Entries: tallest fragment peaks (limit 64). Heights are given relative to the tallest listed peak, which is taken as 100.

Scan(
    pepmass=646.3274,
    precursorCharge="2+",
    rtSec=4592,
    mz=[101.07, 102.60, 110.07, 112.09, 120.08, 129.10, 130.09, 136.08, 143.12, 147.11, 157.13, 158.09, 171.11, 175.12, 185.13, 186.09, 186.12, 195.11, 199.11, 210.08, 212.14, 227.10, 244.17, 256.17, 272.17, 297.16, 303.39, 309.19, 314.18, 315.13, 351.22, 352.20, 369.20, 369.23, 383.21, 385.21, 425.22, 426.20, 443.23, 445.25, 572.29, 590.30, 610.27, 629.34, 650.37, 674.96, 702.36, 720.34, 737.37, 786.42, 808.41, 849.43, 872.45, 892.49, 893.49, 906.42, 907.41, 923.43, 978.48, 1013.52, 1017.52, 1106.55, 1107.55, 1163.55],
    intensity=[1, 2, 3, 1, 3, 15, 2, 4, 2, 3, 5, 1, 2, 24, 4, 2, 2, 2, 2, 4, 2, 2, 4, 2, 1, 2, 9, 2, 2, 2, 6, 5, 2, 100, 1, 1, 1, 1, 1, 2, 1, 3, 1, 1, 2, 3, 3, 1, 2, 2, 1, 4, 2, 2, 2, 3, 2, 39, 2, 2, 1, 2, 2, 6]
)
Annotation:
ion	m/z
y1 +R	175.12
y2 +P	272.17
y3 +P	369.23
y6 +FAD	702.36
y7 +F	849.43
y7^2	425.22
y8 +E	978.48
y9 +Q	1106.55
y10 +G	1163.55
b2 +KG	186.12
b3 +Q	314.18
b4 +E	443.23
b5 +F	590.30
b6 +F	737.37
b7 +A	808.41
b8 +D	923.43
y1-17	158.09
y3-18	351.22
y3-17	352.20
b3-17	297.16
b4-17	426.20
b5-18	572.29
b6-17	720.34
b8-17	906.42
int(GQ)	186.09
int(PP)	195.11
int(GQE)	315.13
Imm-Q	101.07
Imm-R-17	112.09
Imm-F	120.08
y9 M+1	1107.55
Interpretation: KGQEFFADPPR
Posterior probability: 99%
Alternative assignments: none
Calculated mass: 1290.6357 Da | Precursor error: +3.5 ppm | Share of listed intensity explained: 72% | Backbone bonds with an ion: 10 of 10 | Species: Drosophila melanogaster

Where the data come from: This sample is of Drosophila melanogaster origin. Proteolysis was carried out with trypsin. Fragmentation: HCD.